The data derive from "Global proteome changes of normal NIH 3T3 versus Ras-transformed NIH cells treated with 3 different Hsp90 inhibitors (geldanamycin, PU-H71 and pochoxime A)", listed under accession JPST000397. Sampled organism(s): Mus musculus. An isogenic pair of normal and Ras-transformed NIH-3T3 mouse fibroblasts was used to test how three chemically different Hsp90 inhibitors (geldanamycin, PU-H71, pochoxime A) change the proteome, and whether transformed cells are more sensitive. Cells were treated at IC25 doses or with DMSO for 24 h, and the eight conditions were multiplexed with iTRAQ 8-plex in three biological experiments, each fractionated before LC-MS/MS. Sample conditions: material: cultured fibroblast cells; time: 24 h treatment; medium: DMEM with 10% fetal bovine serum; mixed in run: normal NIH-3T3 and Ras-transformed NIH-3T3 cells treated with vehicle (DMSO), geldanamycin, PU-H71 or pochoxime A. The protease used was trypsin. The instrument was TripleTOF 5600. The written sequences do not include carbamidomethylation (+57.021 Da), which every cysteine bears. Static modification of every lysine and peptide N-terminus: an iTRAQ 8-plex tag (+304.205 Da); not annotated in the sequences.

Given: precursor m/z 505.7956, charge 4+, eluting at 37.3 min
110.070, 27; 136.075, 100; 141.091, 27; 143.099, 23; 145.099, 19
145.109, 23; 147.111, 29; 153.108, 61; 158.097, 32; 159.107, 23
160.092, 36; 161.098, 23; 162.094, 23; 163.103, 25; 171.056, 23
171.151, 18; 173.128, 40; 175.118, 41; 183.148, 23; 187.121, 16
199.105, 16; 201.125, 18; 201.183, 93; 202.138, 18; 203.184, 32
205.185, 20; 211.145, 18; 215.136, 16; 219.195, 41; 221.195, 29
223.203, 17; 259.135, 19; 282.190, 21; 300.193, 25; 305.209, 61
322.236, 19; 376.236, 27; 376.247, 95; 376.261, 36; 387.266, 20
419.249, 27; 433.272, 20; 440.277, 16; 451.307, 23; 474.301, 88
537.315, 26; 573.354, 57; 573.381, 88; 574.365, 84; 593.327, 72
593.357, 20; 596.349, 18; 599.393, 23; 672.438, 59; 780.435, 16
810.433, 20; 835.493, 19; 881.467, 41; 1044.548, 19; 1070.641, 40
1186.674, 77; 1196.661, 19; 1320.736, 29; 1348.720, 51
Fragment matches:
m/z 175.118: y1 +R
m/z 387.266: y3 +LV
m/z 474.301: y4 +S
m/z 573.381: y5 +V
m/z 672.438: y6 +V
m/z 835.493: y7 +Y
m/z 376.247: b1 +A
m/z 1070.641: b4 +FKD
m/z 593.327: b5++ +D
m/z 1348.720: b6 +Y
m/z 1320.736: a6
m/z 136.075: immonium Y
m/z 305.209: cleaved tag
Best match: AFKDDYVVSLVR 0.99
Mods: only the fixed ones
Calculated mass: 2019.1614 Da
Explained intensity: 34%
Observed mass: 2019.153 Da
Order not fixed by the main ion series: F2-D4, L10-V11